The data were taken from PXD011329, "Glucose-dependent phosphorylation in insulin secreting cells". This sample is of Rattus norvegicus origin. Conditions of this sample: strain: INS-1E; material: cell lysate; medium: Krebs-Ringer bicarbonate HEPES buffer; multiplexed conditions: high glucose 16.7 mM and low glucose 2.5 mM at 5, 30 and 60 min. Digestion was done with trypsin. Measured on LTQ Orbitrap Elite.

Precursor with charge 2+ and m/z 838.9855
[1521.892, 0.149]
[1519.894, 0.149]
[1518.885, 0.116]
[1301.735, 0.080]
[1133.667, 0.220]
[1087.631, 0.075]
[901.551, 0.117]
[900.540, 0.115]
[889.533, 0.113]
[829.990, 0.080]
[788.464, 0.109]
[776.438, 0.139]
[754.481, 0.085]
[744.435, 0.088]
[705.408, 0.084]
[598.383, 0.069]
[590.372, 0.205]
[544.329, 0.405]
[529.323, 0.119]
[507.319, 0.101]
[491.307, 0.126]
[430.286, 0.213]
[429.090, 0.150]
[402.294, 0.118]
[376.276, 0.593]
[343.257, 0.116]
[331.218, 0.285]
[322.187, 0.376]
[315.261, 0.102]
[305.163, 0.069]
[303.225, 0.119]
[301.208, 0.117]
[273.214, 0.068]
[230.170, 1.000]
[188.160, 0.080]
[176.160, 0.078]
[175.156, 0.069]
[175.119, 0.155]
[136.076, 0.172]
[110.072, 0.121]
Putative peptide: (tmt)-TVNPFLADVDK(tmt)
Estimated probability: 0.99
Close rivals: nothing close
Elemental formula: C71[13C]8H127N15[15N]2O22
Error: +0.8 ppm
Matched intensity: 55%
Cleavages seen: 9 of 10
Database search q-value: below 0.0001
Protein match: Cytoskeleton-associated protein 5 (Ckap5, A0A8I6ALB1)
Protein's organism: Rattus norvegicus
Neutral mass: 1675.956 Da
Order not shown by the fragments: P4-F5
Ion assignments:
- intact tag, 230.170
- y1, 376.276
- b3, 544.329
- b1, 331.218
- b2, 430.286
- y3, 590.372
- y5, 776.438
- y2, 491.307
- a1, 303.225
- a2, 402.294
- b6, 901.551
- y6, 889.533
- b5, 788.464
- y4, 705.408
- parent-H2O²⁺, 829.990